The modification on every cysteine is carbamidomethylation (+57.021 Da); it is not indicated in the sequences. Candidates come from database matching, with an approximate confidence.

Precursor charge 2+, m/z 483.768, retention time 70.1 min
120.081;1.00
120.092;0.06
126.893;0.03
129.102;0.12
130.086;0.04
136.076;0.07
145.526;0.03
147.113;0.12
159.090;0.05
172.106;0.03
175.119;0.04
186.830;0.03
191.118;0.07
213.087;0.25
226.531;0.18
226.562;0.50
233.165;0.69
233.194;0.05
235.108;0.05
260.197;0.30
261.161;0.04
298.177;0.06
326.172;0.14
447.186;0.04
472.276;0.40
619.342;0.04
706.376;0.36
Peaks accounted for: imm. F (120.081); y1-H2O (129.102); y1-NH3 (130.086); y1 (147.113); int. PD (213.087); a2 (233.165); int. SF (235.108); y2 (260.197); b2 (261.161); int. PDI (326.172); int. SFPD (447.186); y4 (472.276); y5 (619.342); y6 (706.376)
Candidates:
1. FISFPDIK - 99%
Modified residues: none
Molecular formula: C48H71N9O12
Calculated monoisotopic mass: 965.5222 Da
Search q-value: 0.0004
Protein match: Beta-mannosidase B (FOMPIDRAFT_49536, S8EJV5)
Residues: 793-800
Precursor neutral mass: 965.521 Da

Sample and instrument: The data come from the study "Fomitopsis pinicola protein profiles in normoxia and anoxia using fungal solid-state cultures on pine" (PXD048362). Sample from Fomitopsis pinicola. Protein digestion was performed with trypsin. What were the spectra measured on? Orbitrap Exploris 480.